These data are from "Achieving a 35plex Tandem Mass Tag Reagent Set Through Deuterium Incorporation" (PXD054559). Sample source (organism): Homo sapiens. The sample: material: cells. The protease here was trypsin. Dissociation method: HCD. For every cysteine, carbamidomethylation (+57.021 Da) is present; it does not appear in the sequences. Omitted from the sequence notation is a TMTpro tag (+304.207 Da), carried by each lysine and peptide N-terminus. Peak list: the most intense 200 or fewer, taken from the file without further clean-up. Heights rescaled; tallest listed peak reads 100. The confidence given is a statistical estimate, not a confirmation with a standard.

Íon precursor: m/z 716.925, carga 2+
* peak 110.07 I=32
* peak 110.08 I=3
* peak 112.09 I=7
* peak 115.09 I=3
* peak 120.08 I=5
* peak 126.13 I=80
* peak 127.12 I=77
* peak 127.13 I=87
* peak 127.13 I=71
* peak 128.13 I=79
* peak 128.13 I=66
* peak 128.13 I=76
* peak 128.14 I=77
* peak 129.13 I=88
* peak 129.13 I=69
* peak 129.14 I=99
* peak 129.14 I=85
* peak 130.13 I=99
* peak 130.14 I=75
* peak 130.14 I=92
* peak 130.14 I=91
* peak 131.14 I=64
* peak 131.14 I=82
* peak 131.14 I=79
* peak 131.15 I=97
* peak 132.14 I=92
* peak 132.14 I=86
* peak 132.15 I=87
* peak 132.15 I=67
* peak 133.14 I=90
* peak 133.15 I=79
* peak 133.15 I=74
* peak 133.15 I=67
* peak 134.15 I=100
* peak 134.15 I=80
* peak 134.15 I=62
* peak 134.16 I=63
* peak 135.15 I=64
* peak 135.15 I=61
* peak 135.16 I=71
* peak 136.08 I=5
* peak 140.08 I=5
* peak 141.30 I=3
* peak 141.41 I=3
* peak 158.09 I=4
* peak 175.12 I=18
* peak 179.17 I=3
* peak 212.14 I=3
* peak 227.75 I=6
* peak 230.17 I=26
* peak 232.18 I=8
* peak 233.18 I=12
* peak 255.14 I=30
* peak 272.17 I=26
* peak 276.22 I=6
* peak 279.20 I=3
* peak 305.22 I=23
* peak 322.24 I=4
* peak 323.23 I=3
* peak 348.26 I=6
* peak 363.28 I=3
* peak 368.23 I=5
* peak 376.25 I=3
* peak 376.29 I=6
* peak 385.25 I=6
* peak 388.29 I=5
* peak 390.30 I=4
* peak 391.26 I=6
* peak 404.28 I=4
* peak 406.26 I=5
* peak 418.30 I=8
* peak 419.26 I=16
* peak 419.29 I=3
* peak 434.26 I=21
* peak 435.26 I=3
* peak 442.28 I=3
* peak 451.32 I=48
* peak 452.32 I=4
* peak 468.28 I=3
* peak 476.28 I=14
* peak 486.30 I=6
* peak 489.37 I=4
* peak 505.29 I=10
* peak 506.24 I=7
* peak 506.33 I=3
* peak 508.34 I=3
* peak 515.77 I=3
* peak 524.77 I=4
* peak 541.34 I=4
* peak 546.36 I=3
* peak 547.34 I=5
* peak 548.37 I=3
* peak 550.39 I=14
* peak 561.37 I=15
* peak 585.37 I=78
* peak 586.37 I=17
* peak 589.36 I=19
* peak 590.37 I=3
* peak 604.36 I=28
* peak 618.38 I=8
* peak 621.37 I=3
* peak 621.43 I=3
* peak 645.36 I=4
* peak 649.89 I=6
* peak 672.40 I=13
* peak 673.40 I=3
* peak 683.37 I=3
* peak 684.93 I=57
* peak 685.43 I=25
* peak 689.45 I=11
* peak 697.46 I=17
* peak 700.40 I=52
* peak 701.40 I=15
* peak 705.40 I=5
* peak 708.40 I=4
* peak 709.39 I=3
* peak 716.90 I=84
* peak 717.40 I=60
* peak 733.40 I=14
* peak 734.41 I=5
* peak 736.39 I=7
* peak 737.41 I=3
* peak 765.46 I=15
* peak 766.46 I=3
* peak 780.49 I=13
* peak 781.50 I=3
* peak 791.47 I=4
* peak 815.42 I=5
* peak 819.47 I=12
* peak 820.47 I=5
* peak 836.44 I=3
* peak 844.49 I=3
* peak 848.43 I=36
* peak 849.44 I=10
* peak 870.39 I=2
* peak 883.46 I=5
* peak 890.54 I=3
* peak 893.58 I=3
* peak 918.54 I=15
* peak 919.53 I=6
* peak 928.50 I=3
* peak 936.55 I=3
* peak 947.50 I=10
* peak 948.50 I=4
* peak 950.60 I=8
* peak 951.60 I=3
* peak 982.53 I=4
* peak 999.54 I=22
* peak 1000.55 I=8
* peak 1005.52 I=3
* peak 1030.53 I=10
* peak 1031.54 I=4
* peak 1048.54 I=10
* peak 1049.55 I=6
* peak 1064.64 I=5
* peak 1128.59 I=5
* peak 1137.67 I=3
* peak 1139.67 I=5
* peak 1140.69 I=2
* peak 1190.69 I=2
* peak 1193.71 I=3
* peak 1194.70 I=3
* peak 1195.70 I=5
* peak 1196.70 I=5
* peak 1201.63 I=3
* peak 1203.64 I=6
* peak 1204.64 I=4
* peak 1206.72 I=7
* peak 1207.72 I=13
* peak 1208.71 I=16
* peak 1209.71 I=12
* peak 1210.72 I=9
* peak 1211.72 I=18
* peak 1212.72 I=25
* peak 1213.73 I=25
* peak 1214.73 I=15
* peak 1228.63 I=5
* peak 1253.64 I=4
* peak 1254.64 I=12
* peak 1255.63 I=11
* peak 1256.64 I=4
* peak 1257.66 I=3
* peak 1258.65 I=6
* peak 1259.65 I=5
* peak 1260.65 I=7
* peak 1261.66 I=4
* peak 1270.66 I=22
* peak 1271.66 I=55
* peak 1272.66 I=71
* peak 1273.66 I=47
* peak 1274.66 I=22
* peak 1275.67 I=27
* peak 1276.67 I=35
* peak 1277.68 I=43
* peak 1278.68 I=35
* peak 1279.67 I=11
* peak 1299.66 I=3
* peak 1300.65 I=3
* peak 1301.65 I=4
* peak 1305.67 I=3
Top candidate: NGLM[Oxidation]FVK
How sure: fairly high, 90%
Other candidates: n/a
Intensity explained: 67%
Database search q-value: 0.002
Organism: Homo sapiens
Observed mass: 1431.835 Da
Residues the ladder does not order: none
Peak annotations: tag reporter = 134.15, tag reporter = 129.14, tag reporter = 130.13, tag reporter = 131.15, tag reporter = 130.14, tag reporter = 132.14, tag reporter = 130.14, tag reporter = 133.14, tag reporter = 129.13, tag reporter = 132.15, tag reporter = 127.13, tag reporter = 132.14, tag reporter = 129.14, tag reporter = 131.14, tag reporter = 126.13, tag reporter = 134.15, tag reporter = 133.15, tag reporter = 128.13, tag reporter = 131.14, tag reporter = 127.12, tag reporter = 128.14, tag reporter = 128.13, tag reporter = 130.14, tag reporter = 133.15, tag reporter = 135.16, tag reporter = 127.13, tag reporter = 129.13, tag reporter = 132.15, tag reporter = 133.15, tag reporter = 128.13, tag reporter = 131.14, tag reporter = 135.15, tag reporter = 134.16, tag reporter = 134.15, tag reporter = 135.15, parent-CH4SO^2 = 684.93, y(1) = 451.32, parent-CH4SO^2 isotope = 685.43, whole tag = 305.22, b(3) = 589.36, y(3) = 697.46, b(1) = 419.26, a(3) = 561.37, b(6)-CH4SO = 918.54, y(2) = 550.39, b(2) = 476.28, b(4)-CH4SO = 672.40, y(4)-CH4SO = 780.49, b(5)-CH4SO = 819.47, y(6)-CH4SO = 950.60, b(4) = 736.39, a(1) = 391.26, imm F = 120.08, b(5) = 883.46, b(5)-CH4SO isotope = 820.47, b(6) = 982.53, y(1) isotope = 452.32, parent-NH3^2 = 708.40, y(5)-CH4SO = 893.58, y(4)-CH4SO isotope = 781.50, y(4) = 844.49, y(6)-CH4SO isotope = 951.60, b(3) isotope = 590.37, b(4)-CH4SO isotope = 673.40